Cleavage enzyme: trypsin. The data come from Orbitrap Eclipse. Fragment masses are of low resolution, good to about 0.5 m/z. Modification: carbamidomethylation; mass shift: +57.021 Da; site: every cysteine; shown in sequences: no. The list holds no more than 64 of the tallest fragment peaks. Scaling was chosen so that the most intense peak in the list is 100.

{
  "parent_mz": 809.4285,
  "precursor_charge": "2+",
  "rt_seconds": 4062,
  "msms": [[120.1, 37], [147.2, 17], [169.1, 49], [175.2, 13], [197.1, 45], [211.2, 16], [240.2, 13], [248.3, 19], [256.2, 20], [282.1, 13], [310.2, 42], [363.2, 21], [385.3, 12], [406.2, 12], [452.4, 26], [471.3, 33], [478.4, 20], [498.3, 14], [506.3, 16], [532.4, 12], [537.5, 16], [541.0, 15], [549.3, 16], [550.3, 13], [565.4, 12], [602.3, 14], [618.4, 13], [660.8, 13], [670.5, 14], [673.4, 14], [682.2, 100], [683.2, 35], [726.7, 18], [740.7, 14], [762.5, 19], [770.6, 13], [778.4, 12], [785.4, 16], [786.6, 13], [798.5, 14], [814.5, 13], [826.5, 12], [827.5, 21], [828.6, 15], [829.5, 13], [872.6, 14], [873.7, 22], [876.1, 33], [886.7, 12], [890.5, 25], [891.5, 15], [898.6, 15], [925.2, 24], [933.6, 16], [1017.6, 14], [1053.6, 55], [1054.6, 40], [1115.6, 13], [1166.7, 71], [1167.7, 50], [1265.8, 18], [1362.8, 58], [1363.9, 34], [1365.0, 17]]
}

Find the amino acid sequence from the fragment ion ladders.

Precursor m/z 809.4285 at 2+ works out to 1616.842 Da neutral mass.

y ladder as read from the C-terminus, with water plus a proton (19.018) as the base:
y1 147.2: +128.2 = K/Q
y2 248.3: +101.1 = T
y3 363.2: +114.9 = D
y4 478.4: +115.2 = D
y5 549.3: +70.9 = A
y7 762.5: +213.2 = a gap that fits G + R, or N + V (order open)
y8 890.5: +128.0 = K/Q
y9 1053.6: +163.1 = Y
y10 1166.7: +113.1 = L/I
y11 1265.8: +99.1 = V
y12 1362.8: +97.0 = P
Spacing between the final y ion and MH+: 255.0 = a gap that fits R + V (order open)

b-ion ladder, read starting at the N-terminus, from a single proton (1.007):
b(n) 256.2: +255.2 = a gap that fits R + V (order open)
b(n) 452.4: +196.2 = a gap that fits P + V (order open)
b(n) 565.4: +113.0 = L/I

Partial sequence: (255.2 Da)PVLY(K/Q)(213.2 Da)ADDT(K/Q). Each L may be isoleucine.

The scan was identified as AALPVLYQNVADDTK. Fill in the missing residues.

255.2 Da is AAL, whose residues add up to 255.158.
213.2 Da is NV, whose residues add up to 213.111.
The whole peptide comes to 1616.841 Da, against 1616.842 measured.

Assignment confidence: 99%
Matched peaks: y1 at 147.2 | y2 at 248.3 | b3 at 256.2 | y3 at 363.2 | b5 at 452.4 | y4 at 478.4 | a6 at 537.5 | y5 at 549.3 | b6 at 565.4 | y12 2+ at 682.2 | y7 at 762.5 | y8 at 890.5 | y8 isotope at 891.5 | y9 at 1053.6 | y9 isotope at 1054.6 | y10 at 1166.7 | y10 isotope at 1167.7 | y11 at 1265.8 | y12 at 1362.8 | y12 isotope at 1363.9